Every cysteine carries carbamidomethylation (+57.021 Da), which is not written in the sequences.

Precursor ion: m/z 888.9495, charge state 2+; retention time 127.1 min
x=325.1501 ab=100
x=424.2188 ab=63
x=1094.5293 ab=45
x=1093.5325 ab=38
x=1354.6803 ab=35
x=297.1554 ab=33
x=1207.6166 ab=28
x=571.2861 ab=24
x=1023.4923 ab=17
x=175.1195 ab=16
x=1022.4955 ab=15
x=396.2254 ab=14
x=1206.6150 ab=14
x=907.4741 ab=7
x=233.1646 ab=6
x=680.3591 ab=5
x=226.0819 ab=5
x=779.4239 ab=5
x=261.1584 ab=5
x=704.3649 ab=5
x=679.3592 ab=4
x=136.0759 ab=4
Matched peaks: y1 = 175.1195, y6 = 679.3592, y8 = 907.4741, y9 = 1022.4955, y10 = 1093.5325, y11 = 1206.6150, b3 = 226.0819, b4 = 325.1501, b5 = 424.2188, b6 = 571.2861, a4 = 297.1554, a5 = 396.2254, internal-FI-CO = 233.1646, internal-FI = 261.1584, y9 iso1 = 1023.4923, y10 iso1 = 1094.5293
Top hit: AN(-nh3)GVVFIADEVQTGFAR
Confidence in the match: moderate
Competing matches: none found
Precursor neutral mass: 1775.884 Da

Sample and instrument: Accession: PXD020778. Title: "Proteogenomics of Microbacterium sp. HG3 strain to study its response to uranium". The sample was prepared from Microbacterium sp. Experimental condition: strain: HG3. The peptides come from proteins digested with trypsin. Source instrument: Q Exactive HF.